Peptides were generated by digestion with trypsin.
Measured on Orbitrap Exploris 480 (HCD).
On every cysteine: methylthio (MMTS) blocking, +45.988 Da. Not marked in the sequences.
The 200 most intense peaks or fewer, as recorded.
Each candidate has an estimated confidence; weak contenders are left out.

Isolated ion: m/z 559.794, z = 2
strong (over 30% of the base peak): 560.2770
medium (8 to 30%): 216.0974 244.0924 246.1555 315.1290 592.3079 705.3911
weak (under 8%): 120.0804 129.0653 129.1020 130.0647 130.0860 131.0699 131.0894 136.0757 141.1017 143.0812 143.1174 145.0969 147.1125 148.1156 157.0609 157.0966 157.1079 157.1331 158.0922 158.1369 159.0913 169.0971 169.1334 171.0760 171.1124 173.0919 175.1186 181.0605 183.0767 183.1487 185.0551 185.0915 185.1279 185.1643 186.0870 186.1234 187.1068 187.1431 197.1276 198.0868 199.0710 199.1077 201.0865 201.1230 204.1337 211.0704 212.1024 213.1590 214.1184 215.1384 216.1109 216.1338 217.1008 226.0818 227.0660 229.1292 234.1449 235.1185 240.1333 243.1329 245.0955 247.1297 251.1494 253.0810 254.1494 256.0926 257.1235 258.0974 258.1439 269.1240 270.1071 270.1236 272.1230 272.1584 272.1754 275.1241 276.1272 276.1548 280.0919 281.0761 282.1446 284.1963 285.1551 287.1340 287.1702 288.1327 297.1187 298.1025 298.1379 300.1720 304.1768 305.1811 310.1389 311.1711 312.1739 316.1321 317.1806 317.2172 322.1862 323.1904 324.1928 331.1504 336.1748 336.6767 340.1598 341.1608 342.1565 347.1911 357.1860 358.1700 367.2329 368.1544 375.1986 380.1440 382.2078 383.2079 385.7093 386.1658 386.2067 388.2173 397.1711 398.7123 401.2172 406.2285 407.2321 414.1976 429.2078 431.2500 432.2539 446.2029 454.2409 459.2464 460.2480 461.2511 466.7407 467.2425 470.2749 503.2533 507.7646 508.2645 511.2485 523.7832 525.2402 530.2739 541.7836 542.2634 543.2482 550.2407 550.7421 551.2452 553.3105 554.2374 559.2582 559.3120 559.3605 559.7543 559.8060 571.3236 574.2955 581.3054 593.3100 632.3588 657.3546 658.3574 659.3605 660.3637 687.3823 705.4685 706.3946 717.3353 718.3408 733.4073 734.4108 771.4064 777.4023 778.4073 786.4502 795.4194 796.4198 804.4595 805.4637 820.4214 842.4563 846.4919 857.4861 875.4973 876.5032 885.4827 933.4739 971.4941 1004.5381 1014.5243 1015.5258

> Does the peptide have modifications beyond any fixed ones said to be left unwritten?
No, there is none to report.

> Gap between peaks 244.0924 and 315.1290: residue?
The residue mass of alanine (A) is 71.0371, which matches the gap of 71.0366.

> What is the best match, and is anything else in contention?
NEAVLWTASK (high, 99%)

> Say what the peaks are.
  244.0924 b2
  315.1290 b3
  216.0974 a2
  705.3911 y6
  592.3079 y5
  875.4973 y8
  406.2285 y4
  804.4595 y7
  147.1125 y1
  305.1811 y3
  129.1020 y1-H2O
  226.0818 b2-H2O
  234.1449 y2
  130.0860 y1-NH3
  159.0913 W immonium
  298.1025 b3-NH3
  706.3946 y6 isotope
  876.5032 y8 isotope
  201.0865 int EA
  805.4637 y7 isotope
  414.1976 b4
  173.0919 int TA
  593.3100 y5 isotope
  297.1187 b3-H2O
  284.1963 int AVL
  383.2079 int LWT-H2O
  227.0660 b2-NH3
  300.1720 int LW
  143.1174 int AV-CO
  287.1340 a3
  171.1124 int AV
  574.2955 y5-H2O
  388.2173 y4-H2O
  216.1338 y2-H2O
  687.3823 y6-H2O
  401.2172 int LWT
  316.1321 b3 isotope
  213.1590 int VL
  407.2321 y4 isotope
  217.1008 a2 isotope
  288.1327 int WT
  786.4502 y7-H2O
  857.4861 y8-H2O
  245.0955 b2 isotope
  148.1156 y1 isotope
  183.0767 int EA-H2O
  272.1754 int LW-CO
  270.1236 int WT-H2O
  131.0894 y1-NH3 isotope
  185.1643 int VL-CO
  470.2749 int AVLW
  446.2029 int WTAS
  287.1702 y3-H2O
  397.1711 b4-NH3
  145.0969 int TA-CO
  1004.5381 y9

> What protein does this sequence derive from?
Uncharacterized protein (AXG93_3472s1210, A0A176WQB0), residues 130 to 139.

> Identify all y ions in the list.
y1, y2, y3, y4, y5, y6, y7, y8 and y9.